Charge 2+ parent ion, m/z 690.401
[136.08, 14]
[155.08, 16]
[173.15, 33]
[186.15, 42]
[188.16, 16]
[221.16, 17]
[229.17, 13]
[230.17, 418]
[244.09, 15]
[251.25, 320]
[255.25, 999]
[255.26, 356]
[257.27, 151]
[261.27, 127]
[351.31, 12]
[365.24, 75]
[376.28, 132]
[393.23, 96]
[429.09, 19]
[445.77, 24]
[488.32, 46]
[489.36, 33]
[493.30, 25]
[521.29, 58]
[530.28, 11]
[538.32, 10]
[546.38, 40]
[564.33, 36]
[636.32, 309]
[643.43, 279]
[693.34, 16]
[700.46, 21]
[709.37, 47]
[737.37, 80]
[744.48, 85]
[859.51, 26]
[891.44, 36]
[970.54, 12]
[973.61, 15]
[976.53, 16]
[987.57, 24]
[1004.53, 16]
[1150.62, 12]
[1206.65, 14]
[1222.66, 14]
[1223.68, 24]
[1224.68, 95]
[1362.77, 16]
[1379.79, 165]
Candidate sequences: {"[+229.1629]-YQDTPGIK[+229.1629]": 0.99}
Chemical formula: C57[13C]8H104N12[15N]2O18; Intensity explained: 44%; Cleavages seen: 7 of 7; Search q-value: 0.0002; Order not fixed by the main ion series: none
Marked peaks: 376.28 is y(1); 489.36 is y(2); 546.38 is y(3); 643.43 is y(4); 744.48 is y(5); 859.51 is y(6); 987.57 is y(7); 393.23 is b(1); 521.29 is b(2); 636.32 is b(3); 737.37 is b(4); 891.44 is b(6); 1004.53 is b(7); 970.54 is y(7)-NH3; 365.24 is a(1); 493.30 is a(2); 709.37 is a(4); 976.53 is a(7); 1379.79 is prec; 136.08 is immonium Y; 230.17 is intact tag

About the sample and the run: The origin of the sample is Cyprinodon variegatus. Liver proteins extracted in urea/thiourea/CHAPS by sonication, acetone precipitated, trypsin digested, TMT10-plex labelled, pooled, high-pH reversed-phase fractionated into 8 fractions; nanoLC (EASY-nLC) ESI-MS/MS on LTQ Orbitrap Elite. Experimental condition: run type: fraction series; material: liver; sex: male; TMT mix: 5 ethinyl estradiol 100 ng/L pools and 5 solvent control (DMSO) pools; time: 7 days exposure. Proteolytic enzyme: trypsin. The data come from LTQ Orbitrap Elite.